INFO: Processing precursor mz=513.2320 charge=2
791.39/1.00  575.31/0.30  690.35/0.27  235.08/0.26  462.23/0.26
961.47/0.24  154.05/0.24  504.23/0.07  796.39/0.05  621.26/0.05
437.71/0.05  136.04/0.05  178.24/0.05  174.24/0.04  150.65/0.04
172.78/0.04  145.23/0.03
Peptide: SM(+15.99)TDLGTER, probability 99%
Modified residues: oxidation on M2
Theoretical neutral mass: 1024.4495 Da
Mass error: -0.1 ppm
Intensity explained: 73%
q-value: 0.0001
Protein: non-specific protein-tyrosine kinase (LOC113495638, A0A7E5VPK7)
Neutral mass: 1024.449 Da
Fragment matches: 235.08 = b2, 462.23 = y4, 504.23 = parent-H2O^2, 575.31 = y5, 621.26 = b6, 690.35 = y6, 791.39 = y7

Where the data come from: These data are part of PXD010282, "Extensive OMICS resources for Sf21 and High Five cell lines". The study covers Spodoptera frugiperda and Trichoplusia ni. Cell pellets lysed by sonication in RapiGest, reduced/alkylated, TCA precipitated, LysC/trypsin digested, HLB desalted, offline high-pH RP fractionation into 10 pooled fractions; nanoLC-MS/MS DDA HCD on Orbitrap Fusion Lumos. Protease for the digest: trypsin. Where isotope peaks gave a fragment's charge, it was converted to its singly charged m/z.